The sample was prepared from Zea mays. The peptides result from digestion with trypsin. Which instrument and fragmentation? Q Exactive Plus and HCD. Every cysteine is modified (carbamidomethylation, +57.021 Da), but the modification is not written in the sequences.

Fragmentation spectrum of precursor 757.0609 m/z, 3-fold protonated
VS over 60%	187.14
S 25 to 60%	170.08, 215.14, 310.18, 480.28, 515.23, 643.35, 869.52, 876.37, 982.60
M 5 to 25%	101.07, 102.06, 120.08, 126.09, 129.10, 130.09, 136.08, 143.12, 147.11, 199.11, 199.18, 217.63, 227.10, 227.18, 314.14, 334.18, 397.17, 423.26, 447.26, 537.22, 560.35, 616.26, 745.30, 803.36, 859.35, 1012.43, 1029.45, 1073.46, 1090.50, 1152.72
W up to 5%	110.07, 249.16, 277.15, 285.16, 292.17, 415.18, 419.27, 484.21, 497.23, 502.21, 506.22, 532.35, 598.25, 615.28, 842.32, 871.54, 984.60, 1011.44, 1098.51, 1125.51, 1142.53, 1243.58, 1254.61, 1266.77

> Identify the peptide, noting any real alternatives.
TLPESTSNENK(mal)LILYGLYK
Confidence: high

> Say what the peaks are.
a2 (187.14); y7 (869.52); y5 (643.35); y4 (480.28); y8 (982.60); y2 (310.18); b2 (215.14); immonium Y (136.08); internal PE (227.10); internal LYG (334.18); y1 (147.11); y1-18 (129.10); internal PE-28 (199.11); internal ILYG (447.26); internal LI-28 (199.18); internal PES (314.14); internal LI (227.18); y3 (423.26); y1-17 (130.09); immonium E (102.06); internal PESTSN (616.26); internal PEST (415.18); y2-18 (292.17); internal LY-28 (249.16); internal LY (277.15); internal PESTS (502.21)

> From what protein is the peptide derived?
Acyl-CoA-binding protein1 (ZEAMMB73_Zm00001d024518, A0A1D6IZQ8), residues 16 to 34; number of other genes with the same peptide: 1.

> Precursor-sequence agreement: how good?
The calculated value is m/z 757.0581, and the resulting error is +3.7 ppm.